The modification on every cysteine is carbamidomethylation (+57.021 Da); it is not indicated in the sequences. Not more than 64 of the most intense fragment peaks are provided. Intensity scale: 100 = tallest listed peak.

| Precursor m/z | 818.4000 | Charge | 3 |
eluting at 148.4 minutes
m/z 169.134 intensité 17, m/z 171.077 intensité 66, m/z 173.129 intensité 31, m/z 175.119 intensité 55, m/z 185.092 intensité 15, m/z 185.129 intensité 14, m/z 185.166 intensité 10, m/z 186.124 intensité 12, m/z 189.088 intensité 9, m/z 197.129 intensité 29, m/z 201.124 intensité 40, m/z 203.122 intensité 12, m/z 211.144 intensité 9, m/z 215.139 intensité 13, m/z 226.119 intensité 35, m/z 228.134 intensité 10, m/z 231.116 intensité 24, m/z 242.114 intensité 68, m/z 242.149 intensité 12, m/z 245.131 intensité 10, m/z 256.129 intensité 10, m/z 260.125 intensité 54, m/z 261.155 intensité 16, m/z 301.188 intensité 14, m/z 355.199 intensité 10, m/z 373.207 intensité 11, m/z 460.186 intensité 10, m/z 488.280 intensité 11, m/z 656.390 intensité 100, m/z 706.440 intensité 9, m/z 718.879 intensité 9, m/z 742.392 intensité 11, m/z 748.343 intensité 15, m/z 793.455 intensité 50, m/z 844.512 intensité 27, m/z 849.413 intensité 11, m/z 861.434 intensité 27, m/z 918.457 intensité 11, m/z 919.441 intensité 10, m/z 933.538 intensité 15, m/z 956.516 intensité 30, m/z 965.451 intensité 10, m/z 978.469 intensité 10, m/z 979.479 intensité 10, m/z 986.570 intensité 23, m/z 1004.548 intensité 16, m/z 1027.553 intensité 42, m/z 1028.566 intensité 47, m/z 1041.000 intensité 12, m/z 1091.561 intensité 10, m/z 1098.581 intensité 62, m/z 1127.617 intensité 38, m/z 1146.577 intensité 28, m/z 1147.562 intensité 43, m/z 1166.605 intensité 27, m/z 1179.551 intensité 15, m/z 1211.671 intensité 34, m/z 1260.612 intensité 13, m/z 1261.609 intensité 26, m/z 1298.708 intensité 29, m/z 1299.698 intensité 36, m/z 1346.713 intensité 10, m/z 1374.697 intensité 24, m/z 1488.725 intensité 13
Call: TSALCADSYNASLAAYHPWVVR picked at isotope +1
Chance of being right: 0.90
Mods: only the fixed ones
Formula: C109H162N30O33S
Share of listed intensity explained: 47%
Source protein: Ceramide-1-phosphate transfer protein (CPTP, Q5TA50)
Position in protein: 134-155
Residues whose order the peaks leave open: T1-S2, C5-Y9, N10-A11, P18-V21
Assigned peaks: 175.12 y1, 656.39 y5, 793.46 y6, 956.52 y7, 1027.55 y8, 1098.58 y9, 1211.67 y10, 1298.71 y11, 742.39 y13++, 189.09 b2, 260.13 b3, 373.21 b4, 171.08 b2-H2O, 242.11 b3-H2O, 355.20 b4-H2O, 173.13 int SL-CO, 185.13 int AL, 201.12 int SL, 460.19 int LCAD

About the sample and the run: Organism(s): Homo sapiens. The sample: material: colon mucosa biopsy (sigmoid); clinical group: healthy control; method: nanoLC C18, Q Exactive Plus, positive DDA, label-free. The digestion used trypsin. Tandem mass spectra were obtained by HCD.